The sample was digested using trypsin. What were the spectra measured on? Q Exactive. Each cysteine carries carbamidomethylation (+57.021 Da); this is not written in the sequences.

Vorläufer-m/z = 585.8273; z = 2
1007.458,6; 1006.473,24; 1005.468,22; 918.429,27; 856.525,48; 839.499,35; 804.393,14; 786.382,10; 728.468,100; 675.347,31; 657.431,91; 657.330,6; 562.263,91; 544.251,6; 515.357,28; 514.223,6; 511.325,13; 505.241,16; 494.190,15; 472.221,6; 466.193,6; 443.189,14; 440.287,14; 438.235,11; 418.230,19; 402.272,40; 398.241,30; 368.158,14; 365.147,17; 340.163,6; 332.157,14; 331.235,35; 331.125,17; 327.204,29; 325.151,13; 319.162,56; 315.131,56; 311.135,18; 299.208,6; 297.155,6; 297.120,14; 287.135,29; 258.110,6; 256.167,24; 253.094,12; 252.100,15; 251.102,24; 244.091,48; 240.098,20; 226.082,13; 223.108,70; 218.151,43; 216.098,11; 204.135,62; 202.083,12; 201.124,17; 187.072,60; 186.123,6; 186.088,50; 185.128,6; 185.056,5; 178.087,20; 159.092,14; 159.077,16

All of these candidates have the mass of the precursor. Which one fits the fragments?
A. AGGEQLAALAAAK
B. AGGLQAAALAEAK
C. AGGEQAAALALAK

C, peptide AGGEQAAALALAK. Matched fragment ions of the b and y series: 6 for A, 3 for B and 11 for C.

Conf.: very strong
Fragment ions: 218.151: y2+, 331.235: y3+, 402.272: y4+, 515.357: y5+, 657.431: y7+, 728.468: y8+, 856.525: y9+, 186.088: b3+, 315.131: b4+, 443.189: b5+, 514.223: b6+, 201.124: y2-NH3+, 839.499: y9-NH3+, 297.120: b4-H2O+, 287.135: a4+, 226.082: internal GGE-H2O, 244.091: internal GGE, 256.167: internal AAL, 327.204: internal AAAL
Probably co-isolated: YSNEIGWDGK (2+, m/z 584.77): 204.135: y2+, 251.102: b2+, 319.162: y3+, 365.147: b3+, 494.190: b4+, 505.241: y4+, 562.263: y5+, 675.347: y6+, 804.393: y7+, 918.429: y8+, 1005.468: y9+